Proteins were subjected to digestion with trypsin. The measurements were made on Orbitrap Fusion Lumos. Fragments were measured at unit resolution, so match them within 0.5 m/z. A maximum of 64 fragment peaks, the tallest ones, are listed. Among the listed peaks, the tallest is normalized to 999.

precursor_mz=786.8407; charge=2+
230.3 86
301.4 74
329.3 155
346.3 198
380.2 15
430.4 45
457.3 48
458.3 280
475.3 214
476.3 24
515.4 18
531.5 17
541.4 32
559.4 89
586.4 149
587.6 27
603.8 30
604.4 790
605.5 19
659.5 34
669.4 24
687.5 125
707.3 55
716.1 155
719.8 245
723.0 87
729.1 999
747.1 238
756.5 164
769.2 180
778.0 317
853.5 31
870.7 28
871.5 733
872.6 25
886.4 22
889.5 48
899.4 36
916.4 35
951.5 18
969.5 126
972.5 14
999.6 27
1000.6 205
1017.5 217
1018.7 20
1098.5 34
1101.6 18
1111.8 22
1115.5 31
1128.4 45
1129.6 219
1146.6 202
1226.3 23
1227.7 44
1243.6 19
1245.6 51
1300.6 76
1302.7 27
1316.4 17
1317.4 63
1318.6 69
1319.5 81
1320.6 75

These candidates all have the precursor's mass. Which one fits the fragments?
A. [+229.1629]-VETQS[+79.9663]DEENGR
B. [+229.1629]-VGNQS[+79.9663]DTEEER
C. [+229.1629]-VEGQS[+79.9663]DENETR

Answer: A
The matched b and y ions number 13 for A, 2 for B and 4 for C.

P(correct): 99%
Peak identities: 301.4 is a1 | 329.3 is b1 | 346.3 is y3 | 430.4 is a2 | 457.3 is y4-H2O | 458.3 is b2 | 475.3 is y4 | 476.3 is y4+i | 531.5 is a3 | 541.4 is b3-H2O | 559.4 is b3 | 586.4 is y5-H2O | 587.6 is y5-H2O+i | 604.4 is y5 | 605.5 is y5+i | 659.5 is a4 | 669.4 is b4-H2O | 687.5 is b4 | 756.5 is b5-H3PO4 | 778.0 is parent-H2O^2 | 871.5 is b6-H3PO4 | 872.6 is b6-H3PO4+i | 886.4 is y7 | 916.4 is y8-H3PO4 | 951.5 is b6-H2O | 969.5 is b6 | 1000.6 is b7-H3PO4 | 1017.5 is y9-H3PO4 | 1018.7 is y9-H3PO4+i | 1115.5 is y9 | 1129.6 is b8-H3PO4 | 1146.6 is y10-H3PO4 | 1227.7 is b8 | 1243.6 is b9-H3PO4 | 1300.6 is b10-H3PO4